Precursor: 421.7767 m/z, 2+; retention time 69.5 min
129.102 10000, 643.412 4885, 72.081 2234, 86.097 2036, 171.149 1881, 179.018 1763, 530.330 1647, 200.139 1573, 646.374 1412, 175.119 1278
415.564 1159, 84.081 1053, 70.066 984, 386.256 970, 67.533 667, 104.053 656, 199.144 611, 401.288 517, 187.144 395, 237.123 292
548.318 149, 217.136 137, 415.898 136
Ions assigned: y1 at 175.119; y3 at 401.288; y4 at 530.330; y5 at 643.412; y6²⁺ at 386.256; b2 at 200.139; immonium K-NH3 at 84.081; immonium L/I at 86.097
Proposed sequence: AKLEIIR
ID confidence: very likely
Could also be: none found
Molecular formula: C38H71N11O10 | Explained intensity: 38% | Cleavages seen: 5 of 6 | Measured neutral mass: 841.539 Da

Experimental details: Organism of origin: Pseudomonas putida KT2440. Sample conditions: strain: PaW85 (KT2440 isogenic); material: whole cells; genotype: rluA deletion; medium: M9 glucose + casamino acids; time: mid-log phase. Proteolytic enzyme: trypsin. Instrument = LTQ Orbitrap XL.